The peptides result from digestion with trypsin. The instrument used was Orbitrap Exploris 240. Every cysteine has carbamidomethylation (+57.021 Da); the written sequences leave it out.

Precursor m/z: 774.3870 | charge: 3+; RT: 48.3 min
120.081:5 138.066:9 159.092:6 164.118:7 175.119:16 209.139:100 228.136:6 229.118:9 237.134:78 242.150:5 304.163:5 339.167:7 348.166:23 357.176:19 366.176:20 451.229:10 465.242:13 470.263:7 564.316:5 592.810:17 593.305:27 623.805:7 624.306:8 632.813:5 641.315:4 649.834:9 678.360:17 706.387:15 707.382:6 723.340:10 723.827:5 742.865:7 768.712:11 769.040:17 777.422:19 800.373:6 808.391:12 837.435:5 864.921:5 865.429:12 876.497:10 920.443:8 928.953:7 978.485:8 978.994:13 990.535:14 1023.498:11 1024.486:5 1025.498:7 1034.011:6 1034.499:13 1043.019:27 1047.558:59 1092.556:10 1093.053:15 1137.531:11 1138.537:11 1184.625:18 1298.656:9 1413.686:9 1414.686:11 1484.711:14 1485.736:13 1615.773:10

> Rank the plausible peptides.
{"HVEVQIMADNHGNVVNLFER": "firm"}

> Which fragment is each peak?
- Imm-F, 120.081
- y1, 175.119
- a2, 209.139
- int. VQ, 228.136
- int. VE, 229.118
- b2, 237.134
- int. QI, 242.150
- y2, 304.163
- int. EVQ-H2O, 339.167
- b3-H2O, 348.166
- int. EVQ, 357.176
- b3, 366.176
- y3, 451.229
- b4, 465.242
- int. EVQI, 470.263
- y4, 564.316
- y10^2, 592.810
- b5, 593.305
- y11-NH3^2, 641.315
- y11^2, 649.834
- y5, 678.360
- b6, 706.387
- b13^2, 723.340
- y13^2, 742.865
- parent-NH3^3, 768.712
- parent-NH3^3 iso1, 769.040
- y6, 777.422
- y14^2, 808.391
- b7, 837.435
- y15^2, 864.921
- y7, 876.497
- y16-NH3^2, 920.443
- y16^2, 928.953
- y17^2, 978.485
- y17^2 iso1, 978.994
- y8, 990.535
- b9, 1023.498
- y18-H2O^2, 1034.011
- y18-NH3^2, 1034.499
- y18^2, 1043.019
- y9, 1047.558
- y19^2, 1092.556
- y19^2 iso1, 1093.053
- b10, 1137.531
- b10 iso1, 1138.537
- y10, 1184.625
- y11, 1298.656
- y12, 1413.686
- y12 iso1, 1414.686
- y13, 1484.711
- y14, 1615.773

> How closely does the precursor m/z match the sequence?
The computed m/z is 774.3867; the error is therefore +0.4 ppm.

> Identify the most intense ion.
m/z 209.139, ion a2, the first 2 residues (HV), charge 1+, minus CO.

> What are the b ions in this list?
b2, b3, b4, b5, b6, b7, b9, b10 and b13.